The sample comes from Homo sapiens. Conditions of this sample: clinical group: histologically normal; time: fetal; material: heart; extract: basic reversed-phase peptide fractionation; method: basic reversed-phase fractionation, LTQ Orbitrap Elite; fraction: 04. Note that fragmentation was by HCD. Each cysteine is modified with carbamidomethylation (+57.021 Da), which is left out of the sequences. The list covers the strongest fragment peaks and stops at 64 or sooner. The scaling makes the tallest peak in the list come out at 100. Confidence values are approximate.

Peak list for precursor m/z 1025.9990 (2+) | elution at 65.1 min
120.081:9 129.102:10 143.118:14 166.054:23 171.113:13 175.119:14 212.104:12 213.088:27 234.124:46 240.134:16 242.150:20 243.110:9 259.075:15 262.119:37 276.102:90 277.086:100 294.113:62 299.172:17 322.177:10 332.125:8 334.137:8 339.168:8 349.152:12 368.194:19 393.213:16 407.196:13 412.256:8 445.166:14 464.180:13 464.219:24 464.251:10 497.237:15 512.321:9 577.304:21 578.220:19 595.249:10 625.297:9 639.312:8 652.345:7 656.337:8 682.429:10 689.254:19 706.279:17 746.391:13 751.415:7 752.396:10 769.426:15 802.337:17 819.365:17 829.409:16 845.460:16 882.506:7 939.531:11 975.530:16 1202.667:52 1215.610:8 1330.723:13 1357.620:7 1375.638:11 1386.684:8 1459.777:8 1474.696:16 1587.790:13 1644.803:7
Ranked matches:
- NFSDNQLQEGKNVIGLQM[+15.9949] (0.99)
Modified residues: oxidation on M18
Elemental formula: C86H139N25O31S
Mass error: +2.2 ppm
Source protein: Transgelin-2 (TAGLN2, P37802)
Residues whose order the peaks leave open: N1-F2, Q8-E9, G10-N12
Peaks accounted for:
- 166.054: y1+
- 294.113: y2+
- 407.196: y3+
- 464.219: y4+
- 577.304: y5+
- 975.530: y9+
- 262.119: b2+
- 349.152: b3+
- 464.180: b4+
- 578.220: b5+
- 706.279: b6+
- 819.365: b7+
- 1375.638: b12+
- 1474.696: b13+
- 1587.790: b14+
- 1644.803: b15+
- 276.102: y2-H2O+
- 277.086: y2-NH3+
- 1215.610: y11-NH3+
- 332.125: b3-NH3+
- 689.254: b6-NH3+
- 802.337: b7-NH3+
- 1357.620: b12-H2O+
- 234.124: a2+
- 143.118: internal-IG-CO
- 171.113: internal-IG
- 242.150: internal-QL
- 243.110: internal-NQ
- 299.172: internal-GLQ
- 412.256: internal-IGLQ
- 445.166: internal-SDNQ
- 120.081: immonium F